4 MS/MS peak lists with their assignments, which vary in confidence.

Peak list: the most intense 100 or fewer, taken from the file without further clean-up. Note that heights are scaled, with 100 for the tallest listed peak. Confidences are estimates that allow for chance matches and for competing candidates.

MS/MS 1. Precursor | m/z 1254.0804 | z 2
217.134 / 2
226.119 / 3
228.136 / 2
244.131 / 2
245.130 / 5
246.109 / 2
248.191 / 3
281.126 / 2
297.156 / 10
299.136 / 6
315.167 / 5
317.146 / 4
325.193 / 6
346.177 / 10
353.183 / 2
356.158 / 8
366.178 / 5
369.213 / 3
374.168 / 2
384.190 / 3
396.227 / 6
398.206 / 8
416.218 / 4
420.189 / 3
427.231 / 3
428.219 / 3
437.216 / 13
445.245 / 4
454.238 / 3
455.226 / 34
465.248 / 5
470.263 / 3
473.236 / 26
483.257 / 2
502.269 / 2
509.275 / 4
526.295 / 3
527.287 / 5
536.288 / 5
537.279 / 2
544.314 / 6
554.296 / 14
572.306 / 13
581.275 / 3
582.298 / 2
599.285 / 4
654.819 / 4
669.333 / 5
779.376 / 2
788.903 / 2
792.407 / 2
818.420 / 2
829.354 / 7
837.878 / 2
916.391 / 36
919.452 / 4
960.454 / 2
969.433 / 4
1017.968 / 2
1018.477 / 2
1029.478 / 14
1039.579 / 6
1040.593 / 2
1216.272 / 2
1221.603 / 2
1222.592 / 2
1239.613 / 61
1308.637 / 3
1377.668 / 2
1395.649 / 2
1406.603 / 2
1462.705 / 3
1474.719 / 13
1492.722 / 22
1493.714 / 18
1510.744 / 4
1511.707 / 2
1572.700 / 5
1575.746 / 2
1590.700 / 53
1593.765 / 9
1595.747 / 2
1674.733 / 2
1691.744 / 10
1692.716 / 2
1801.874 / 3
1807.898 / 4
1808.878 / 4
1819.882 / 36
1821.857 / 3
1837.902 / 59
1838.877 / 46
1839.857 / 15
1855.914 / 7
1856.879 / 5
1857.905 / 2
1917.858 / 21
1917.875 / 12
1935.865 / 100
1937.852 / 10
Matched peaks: y17 = 1935.865, y11 = 1239.613, y17-H3PO4 = 1837.902, y14 = 1590.700, y8 = 916.391, b6-H2O = 455.226, b6 = 473.236, y14-H3PO4 = 1492.722, y17-H2O = 1917.858, y14-H3PO4 M+1 = 1493.714, y9 = 1029.478, b7-H2O = 554.296, y4-NH3 = 437.216, b7 = 572.306, b4-H2O = 297.156, y15 = 1691.744, int. PFT = 346.177, y15-H3PO4 = 1593.765, y7 = 829.354, a7 = 544.314, y3 = 325.193, y6 = 669.333, b4 = 315.167, int. PF = 245.130, y14-H2O = 1572.700, a6 = 445.245, y17-H3PO4^2+ = 919.452, int. SASA = 317.146, y12-H3PO4^2+ = 654.819, b5-H2O = 384.190, y12-H3PO4 = 1308.637, b3-H2O = 226.119, y4 = 454.238, y13-H3PO4 = 1395.649, y18^2+ M+1 = 1018.477, y12 = 1406.603, int. PF-CO = 217.134, int. SAS = 246.109, y11-NH3 = 1222.592, b3 = 244.131, y11-H2O = 1221.603, y18^2+ = 1017.968, y5 = 582.298, y15-NH3 = 1674.733
Proposed sequence: GVSASAVPFTPSS[Phospho]PLLSC[Carbamidomethyl]SQEGSR[Label:13C(6)]
Reliability: near certain

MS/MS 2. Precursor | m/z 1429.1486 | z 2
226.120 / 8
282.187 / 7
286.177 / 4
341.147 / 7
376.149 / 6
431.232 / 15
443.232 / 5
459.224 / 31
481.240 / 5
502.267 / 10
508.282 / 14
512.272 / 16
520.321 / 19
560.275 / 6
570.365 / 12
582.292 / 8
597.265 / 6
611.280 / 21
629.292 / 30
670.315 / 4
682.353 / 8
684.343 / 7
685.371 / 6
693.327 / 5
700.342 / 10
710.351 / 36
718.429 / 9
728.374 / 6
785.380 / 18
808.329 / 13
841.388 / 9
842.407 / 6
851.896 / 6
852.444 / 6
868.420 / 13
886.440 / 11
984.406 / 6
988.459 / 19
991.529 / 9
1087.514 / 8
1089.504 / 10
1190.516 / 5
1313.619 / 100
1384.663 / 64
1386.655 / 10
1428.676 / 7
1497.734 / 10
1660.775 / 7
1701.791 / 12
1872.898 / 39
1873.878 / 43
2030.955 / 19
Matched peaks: y11 = 1313.619, y12 = 1384.663, y16 = 1872.898, y6 = 710.351, y18 = 2030.955, y8 = 988.459, y13 = 1497.734, y7 = 841.388, y9 = 1087.514, y5 = 582.292, y14 = 1660.775, int. PDYIA = 560.275, int. PDY = 376.149, b4-NH3 = 443.232, y21-H2O^2+ = 1190.516, y6-NH3 = 693.327, y4 = 481.240
Proposed sequence: QLAFS[Phospho]TVGTPDYIAPEVFMQTGYNK
Reliability: toss-up
Lower-ranked matches: QLAFST[Phospho]VGTPDYIAPEVFMQTGYNK (long shot)
The site of the modification is ambiguous.

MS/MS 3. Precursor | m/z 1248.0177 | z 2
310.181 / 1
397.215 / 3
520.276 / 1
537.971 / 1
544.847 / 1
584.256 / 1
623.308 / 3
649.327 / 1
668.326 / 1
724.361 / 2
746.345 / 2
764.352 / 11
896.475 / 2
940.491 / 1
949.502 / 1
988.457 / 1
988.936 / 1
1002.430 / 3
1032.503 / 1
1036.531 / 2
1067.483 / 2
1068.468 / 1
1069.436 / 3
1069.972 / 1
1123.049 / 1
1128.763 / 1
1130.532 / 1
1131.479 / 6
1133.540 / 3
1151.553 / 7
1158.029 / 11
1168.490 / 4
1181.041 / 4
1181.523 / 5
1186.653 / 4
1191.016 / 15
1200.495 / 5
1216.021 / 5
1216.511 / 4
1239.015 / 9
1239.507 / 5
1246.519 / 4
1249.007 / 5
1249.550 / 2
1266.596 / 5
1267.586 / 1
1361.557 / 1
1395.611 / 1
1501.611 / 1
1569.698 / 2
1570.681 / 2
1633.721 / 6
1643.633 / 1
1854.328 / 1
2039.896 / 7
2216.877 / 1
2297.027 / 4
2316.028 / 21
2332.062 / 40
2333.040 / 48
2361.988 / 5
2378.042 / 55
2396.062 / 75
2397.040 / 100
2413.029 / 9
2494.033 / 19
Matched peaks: b6 = 764.352, precursor-H2O^2+ = 1239.015, y17-H3PO4 = 2039.896, b10-H3PO4 = 1151.553, y14-H3PO4 = 1633.721, y9 = 1131.479, precursor-CH4SO^2+ = 1216.021, precursor-H2O^2+ M+1 = 1239.507, b11-H3PO4 = 1266.596, y5 = 623.308, y17^2+ = 1069.436, y8 = 1002.430, y3 = 397.215, y9-CH4SO = 1067.483, y6 = 724.361, b6-H2O = 746.345, b7 = 896.475, b9-H3PO4 = 1036.531, b12-H3PO4 = 1395.611, y13-H3PO4 = 1501.611, b8-H2O = 949.502, b4 = 520.276, b5 = 649.327, y2 = 310.181
Proposed sequence: ELDR[Label:13C(6)]EDK[Label:2H(4)]AS[Phospho]DDEMM[Oxidation]TPESER[Label:13C(6)]
Reliability: toss-up
Lower-ranked matches: ELDR[Label:13C(6)]EDK[Label:2H(4)]AS[Phospho]DDEM[Oxidation]MTPESER[Label:13C(6)] (toss-up)
The site of the modification is ambiguous.

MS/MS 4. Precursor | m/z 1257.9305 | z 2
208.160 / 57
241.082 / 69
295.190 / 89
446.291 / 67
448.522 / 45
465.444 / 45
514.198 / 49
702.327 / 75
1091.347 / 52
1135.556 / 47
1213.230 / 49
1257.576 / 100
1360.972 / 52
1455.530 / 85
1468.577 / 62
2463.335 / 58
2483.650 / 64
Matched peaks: y3 = 295.190, y13-H3PO4 = 1455.530, y6 = 702.327, y2 = 208.160, b4-H2O = 514.198
Proposed sequence: ETWDTAEEDS[Phospho]GTDS[Phospho]EYDESGK[Label:2H(4)]
Reliability: long shot
Lower-ranked matches: ETWDTAEEDS[Phospho]GT[Phospho]DSEYDESGK[Label:2H(4)] (long shot); ETWDTAEEDSGT[Phospho]DS[Phospho]EYDESGK[Label:2H(4)] (long shot)
The site of the modification is ambiguous.

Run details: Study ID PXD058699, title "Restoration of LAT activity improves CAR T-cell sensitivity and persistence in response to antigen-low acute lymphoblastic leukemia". In terms of species, the sample is from Homo sapiens. The peptides come from proteins digested with trypsin. Acquisition was done on Q Exactive HF-X. Peaks come from MaxQuant's processed lists, in which most multiply charged fragments are given as 1+.